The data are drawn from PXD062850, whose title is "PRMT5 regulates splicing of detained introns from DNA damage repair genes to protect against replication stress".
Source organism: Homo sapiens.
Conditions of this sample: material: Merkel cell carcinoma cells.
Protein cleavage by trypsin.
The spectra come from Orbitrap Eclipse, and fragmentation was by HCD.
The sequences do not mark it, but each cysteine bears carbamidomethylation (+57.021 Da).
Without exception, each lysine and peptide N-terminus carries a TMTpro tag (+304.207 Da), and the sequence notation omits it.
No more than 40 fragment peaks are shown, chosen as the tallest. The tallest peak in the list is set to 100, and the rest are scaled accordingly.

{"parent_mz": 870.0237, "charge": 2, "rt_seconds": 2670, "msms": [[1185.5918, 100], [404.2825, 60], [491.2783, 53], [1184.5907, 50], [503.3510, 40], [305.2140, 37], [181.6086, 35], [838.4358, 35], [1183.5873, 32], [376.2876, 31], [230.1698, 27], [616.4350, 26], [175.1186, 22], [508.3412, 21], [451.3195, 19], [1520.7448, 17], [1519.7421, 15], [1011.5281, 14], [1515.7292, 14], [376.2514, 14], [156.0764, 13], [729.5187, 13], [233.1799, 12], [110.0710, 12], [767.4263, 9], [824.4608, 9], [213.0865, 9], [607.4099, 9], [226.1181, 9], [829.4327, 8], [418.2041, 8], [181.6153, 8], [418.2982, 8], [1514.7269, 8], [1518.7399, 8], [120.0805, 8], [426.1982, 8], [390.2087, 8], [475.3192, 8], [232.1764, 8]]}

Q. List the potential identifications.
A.
* VVLLGEGCVGK (0.99)

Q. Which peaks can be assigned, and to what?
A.
305.2140	cleaved tag
376.2876	a1
404.2825	b1
451.3195	y1
503.3510	b2
508.3412	y2
607.4099	y3
616.4350	b3
729.5187	b4
824.4608	y5